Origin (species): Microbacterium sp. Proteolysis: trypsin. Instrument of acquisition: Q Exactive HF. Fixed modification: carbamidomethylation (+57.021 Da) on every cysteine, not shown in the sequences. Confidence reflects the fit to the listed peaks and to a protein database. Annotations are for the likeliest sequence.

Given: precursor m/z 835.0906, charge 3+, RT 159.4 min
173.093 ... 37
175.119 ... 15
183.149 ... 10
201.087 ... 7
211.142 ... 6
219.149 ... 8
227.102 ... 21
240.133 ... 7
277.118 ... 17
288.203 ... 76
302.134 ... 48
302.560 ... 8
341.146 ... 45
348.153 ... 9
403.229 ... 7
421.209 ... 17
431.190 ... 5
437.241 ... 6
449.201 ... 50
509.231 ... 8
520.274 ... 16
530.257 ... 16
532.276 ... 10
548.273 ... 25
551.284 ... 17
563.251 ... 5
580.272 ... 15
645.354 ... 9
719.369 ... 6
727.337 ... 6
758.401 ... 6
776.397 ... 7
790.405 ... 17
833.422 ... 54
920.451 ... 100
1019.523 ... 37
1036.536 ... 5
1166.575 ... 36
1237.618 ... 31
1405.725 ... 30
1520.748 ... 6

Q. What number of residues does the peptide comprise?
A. 23 residues in total.

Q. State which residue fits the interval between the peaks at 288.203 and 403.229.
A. Delta = 115.026; match: aspartate (D) (residue mass 115.027).

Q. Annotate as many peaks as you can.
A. 173.093 = b2, 175.119 = y1, 183.149 = int PL-CO, 201.087 = int AE, 211.142 = int PL, 227.102 = int PE, 240.133 = int PAA, 277.118 = int EF, 288.203 = y2, 302.134 = b3, 341.146 = int PEN, 348.153 = int AEF, 403.229 = y3, 421.209 = a4, 431.190 = b4-H2O, 437.241 = int PLPE, 449.201 = b4, 520.274 = a5, 530.257 = b5-H2O, 532.276 = y4, 548.273 = b5, 551.284 = int PLPEN, 580.272 = int PENPAA, 645.354 = y5, 758.401 = b7, 776.397 = y6, 833.422 = y7, 920.451 = y8, 1019.523 = y9, 1166.575 = y10, 1237.618 = y11, 1405.725 = y13

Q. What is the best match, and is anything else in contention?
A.
* TAEFVPLPENPAAFVSGMLEDLR [near certain]

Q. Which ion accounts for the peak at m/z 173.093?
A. Assignment for m/z 173.093: b2, i.e. the first 2 residues (TA), charge 1+.

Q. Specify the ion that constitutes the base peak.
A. The signal at m/z 920.451 corresponds to y8, namely the last 8 residues (SGMLEDLR), charge 1+.